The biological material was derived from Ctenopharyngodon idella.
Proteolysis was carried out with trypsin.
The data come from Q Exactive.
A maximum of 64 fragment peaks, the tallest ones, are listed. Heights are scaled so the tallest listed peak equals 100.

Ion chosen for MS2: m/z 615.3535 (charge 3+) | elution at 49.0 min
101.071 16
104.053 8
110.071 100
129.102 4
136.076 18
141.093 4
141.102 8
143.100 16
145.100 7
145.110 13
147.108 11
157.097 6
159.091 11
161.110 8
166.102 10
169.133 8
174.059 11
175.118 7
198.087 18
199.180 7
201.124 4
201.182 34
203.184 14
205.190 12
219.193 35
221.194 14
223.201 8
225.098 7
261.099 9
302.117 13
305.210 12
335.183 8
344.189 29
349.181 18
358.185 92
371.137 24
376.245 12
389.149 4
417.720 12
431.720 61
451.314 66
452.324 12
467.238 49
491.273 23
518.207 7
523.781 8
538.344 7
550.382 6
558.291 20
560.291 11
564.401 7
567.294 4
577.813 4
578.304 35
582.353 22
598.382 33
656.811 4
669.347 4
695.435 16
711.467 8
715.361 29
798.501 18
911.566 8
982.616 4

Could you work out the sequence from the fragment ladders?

In neutral form, the 3+ precursor at m/z 615.3535 has a mass of 1843.039 Da.

From a start of water plus a proton (19.018), the y ions read from the C-terminal end:
y1 451.314: +432.296 = K(+304.21)
y2 598.382: +147.068 = F
y3 711.467: +113.085 = L/I
y4 798.501: +87.034 = S
y6 982.616: +184.115 = a gap that fits A + L/I (order open)
Whole peptide (MH+) minus the last y ion: 861.43 = a gap (residues unknown)

b ladder, read from the N-terminal end, beginning with a proton (1.007):
b1 376.245: +375.238 = A with the terminal +304.21
b2 491.273: +115.028 = perhaps D
b3 578.304: +87.031 = S
b4 715.361: +137.057 = H

From b 715.361, y 982.616 and the neutral mass: 147.08 = F

Combined: [iTRAQ8plex]-A[115.028 Da]SHF[184.115 Da]SLFK[iTRAQ8plex]. These steps give only the mass of each gap. L = Leu or Ile.

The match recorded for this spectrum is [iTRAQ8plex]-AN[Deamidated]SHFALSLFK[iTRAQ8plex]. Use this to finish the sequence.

- N[Deamidated]: calculated 115.027, observed 115.028
- AL: calculated 184.121, observed 184.115
Its calculated mass is 1843.045 Da, and the precursor gives 1843.039.

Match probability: 0.99
Identified fragments:
451.314: y1 +K[iTRAQ8plex]
598.382: y2 +F
711.467: y3 +L
798.501: y4 +S
982.616: y6 +AL
376.245: b1 +[iTRAQ8plex]-A
491.273: b2 +N[Deamidated]
578.304: b3 +S
715.361: b4 +H
358.185: b4++
431.720: b5++ +F
467.238: b6++ +A
523.781: b7++ +L
567.294: b8++ +S
560.291: b3-H2O
349.181: b4-H2O++
558.291: b8-H2O++
201.124: internal LS
225.098: internal SH
110.071: Imm-H
305.210: whole tag